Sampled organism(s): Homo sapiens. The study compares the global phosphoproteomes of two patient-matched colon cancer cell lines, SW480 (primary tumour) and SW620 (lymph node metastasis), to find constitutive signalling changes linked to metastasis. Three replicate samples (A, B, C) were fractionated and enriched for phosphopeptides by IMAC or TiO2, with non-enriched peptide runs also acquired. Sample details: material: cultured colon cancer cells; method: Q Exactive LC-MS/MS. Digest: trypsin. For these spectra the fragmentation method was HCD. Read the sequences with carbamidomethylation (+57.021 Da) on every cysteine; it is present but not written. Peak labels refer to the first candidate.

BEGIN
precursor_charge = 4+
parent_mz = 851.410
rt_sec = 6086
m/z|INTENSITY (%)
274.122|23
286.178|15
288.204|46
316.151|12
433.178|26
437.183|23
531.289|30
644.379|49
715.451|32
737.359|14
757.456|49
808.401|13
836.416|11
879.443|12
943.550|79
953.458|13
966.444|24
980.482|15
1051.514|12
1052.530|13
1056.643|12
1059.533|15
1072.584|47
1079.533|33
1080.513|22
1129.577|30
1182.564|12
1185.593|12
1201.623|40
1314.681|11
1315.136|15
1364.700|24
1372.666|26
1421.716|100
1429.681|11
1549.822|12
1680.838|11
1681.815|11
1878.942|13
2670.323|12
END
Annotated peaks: y2 = 288.204; int SDI = 316.151; b4 = 433.178; y4 = 531.289; y5 = 644.379; y6 = 757.456; y7 = 943.550; y17-17^2 = 1052.530; y8 = 1072.584; y18^2 = 1129.577; y9 = 1201.623; y21^2 = 1315.136; y10 = 1364.700; y11 = 1421.716; y12 = 1549.822; y15 = 1878.942
Best hit: MVSDINNGWQHLEQ(+0.98)AEKGYEEWLLNEIR (0.70); or MVSDINN(+0.98)GWQHLEQAEKGYEEWLLNEIR (0.15); or MVSDINNGWQ(+0.98)HLEQAEKGYEEWLLNEIR (0.10)
Source protein: Alpha-actinin-4 (ACTN4, O43707); Location: 379-406; Organism: Homo sapiens; Measured neutral mass: 3401.611 Da